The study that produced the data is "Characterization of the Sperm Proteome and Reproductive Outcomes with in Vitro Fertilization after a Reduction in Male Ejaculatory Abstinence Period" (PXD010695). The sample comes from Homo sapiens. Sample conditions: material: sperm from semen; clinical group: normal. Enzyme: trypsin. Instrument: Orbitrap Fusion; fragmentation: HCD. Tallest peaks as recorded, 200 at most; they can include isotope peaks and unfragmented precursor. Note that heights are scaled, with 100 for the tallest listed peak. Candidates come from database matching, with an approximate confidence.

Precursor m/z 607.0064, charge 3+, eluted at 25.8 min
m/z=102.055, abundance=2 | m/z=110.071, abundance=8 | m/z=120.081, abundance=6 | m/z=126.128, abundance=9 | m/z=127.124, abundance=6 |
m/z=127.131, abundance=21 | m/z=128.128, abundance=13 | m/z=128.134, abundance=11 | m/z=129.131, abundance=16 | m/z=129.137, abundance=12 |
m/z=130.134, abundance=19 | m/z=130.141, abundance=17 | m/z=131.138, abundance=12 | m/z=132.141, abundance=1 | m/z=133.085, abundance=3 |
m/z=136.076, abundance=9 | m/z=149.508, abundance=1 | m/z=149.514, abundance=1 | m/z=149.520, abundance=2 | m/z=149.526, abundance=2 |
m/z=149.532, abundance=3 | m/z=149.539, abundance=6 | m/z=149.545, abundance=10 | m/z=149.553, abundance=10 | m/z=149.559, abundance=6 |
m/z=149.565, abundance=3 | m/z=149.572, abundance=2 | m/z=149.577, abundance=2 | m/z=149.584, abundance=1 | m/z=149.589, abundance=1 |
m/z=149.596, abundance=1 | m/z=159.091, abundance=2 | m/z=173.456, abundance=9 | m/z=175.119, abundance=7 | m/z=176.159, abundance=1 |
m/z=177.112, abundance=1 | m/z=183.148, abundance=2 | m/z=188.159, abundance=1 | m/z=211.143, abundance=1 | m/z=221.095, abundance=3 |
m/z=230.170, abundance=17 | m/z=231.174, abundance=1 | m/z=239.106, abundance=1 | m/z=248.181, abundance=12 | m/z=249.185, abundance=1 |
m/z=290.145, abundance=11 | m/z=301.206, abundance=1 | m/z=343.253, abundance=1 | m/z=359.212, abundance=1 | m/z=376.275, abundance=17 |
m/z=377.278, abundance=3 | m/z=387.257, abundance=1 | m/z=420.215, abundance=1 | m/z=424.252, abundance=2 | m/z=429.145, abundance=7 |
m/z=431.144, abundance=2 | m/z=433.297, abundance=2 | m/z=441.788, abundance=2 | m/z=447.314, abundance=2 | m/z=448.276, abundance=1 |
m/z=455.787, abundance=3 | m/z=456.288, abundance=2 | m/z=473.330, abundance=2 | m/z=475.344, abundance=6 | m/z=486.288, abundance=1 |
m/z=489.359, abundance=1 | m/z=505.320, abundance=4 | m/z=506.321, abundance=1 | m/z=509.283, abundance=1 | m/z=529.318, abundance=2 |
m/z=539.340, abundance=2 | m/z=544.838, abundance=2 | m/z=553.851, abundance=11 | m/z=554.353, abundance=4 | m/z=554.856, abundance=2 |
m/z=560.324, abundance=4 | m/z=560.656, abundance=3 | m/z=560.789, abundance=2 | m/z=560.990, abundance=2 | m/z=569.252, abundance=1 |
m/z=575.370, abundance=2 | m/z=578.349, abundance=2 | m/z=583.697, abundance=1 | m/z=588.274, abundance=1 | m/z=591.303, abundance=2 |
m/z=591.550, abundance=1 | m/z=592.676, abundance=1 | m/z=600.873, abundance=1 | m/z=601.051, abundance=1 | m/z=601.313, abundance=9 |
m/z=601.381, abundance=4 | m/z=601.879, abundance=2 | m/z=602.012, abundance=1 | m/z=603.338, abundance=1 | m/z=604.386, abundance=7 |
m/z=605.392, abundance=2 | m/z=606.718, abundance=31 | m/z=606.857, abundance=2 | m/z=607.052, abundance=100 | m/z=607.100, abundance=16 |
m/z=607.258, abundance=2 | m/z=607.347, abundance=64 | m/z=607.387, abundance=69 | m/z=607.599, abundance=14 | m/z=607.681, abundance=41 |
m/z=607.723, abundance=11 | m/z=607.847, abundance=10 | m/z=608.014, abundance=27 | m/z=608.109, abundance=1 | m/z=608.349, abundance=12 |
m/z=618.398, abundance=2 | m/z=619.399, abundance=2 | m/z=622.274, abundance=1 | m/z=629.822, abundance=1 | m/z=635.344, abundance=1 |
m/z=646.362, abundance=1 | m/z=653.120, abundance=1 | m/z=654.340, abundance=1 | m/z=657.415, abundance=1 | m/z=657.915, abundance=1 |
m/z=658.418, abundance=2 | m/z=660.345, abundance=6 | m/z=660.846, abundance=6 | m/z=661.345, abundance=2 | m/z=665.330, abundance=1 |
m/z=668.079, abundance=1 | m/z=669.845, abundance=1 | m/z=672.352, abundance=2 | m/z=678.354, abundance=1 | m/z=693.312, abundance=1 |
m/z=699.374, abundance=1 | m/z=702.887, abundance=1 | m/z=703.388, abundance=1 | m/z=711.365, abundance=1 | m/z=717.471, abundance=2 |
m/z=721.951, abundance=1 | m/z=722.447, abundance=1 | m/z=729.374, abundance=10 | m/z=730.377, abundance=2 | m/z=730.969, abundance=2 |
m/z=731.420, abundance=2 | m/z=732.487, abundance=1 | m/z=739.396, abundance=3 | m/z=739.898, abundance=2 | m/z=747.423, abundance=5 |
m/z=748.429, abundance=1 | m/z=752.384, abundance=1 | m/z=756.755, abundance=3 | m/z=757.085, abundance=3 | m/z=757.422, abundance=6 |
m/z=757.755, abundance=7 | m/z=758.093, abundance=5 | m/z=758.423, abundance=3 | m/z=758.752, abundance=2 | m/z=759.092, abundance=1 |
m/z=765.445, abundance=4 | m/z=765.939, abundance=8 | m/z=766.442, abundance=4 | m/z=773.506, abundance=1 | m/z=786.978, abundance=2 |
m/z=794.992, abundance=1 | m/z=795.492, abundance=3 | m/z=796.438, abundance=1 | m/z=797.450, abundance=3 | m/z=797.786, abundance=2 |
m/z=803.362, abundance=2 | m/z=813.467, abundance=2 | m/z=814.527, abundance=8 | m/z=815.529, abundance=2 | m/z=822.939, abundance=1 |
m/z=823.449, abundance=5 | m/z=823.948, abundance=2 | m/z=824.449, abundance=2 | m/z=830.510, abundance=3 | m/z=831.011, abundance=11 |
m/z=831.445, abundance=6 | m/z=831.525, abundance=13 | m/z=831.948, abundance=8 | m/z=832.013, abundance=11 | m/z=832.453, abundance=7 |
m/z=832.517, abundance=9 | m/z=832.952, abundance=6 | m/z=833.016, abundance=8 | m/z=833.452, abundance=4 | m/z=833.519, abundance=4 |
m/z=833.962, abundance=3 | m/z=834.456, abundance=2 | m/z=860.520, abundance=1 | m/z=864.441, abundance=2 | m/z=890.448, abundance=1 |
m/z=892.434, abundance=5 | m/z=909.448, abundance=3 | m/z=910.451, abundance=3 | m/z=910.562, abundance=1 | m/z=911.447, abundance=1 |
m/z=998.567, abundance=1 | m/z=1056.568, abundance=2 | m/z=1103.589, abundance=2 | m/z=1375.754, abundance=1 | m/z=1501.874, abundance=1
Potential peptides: {"[+229.1629]-WK[+229.1629]HPFFLDDR": "highly likely, 90%"}
Theoretical neutral mass: 1817.9983 Da | Mass error: -0.5 ppm | Share of listed intensity explained: 18% | Bond coverage: 5 of 9 | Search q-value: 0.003 | Organism: Homo sapiens | Neutral mass: 1817.997 Da
Matched peaks: 110.07 imm(H), 120.08 imm(F), 126.13 reporter ion, 127.12 reporter ion, 127.13 reporter ion, 128.13 reporter ion, 128.13 reporter ion, 129.13 reporter ion, 129.14 reporter ion, 130.13 reporter ion, 130.14 reporter ion, 131.14 reporter ion, 132.14 reporter ion isotope, 159.09 imm(W), 175.12 y1, 230.17 intact tag, 231.17 intact tag isotope, 290.15 y2, 387.26 b2++, 455.79 b3++, 456.29 b3++ isotope, 665.33 y5, 773.51 b2, 909.45 y7, 910.56 b3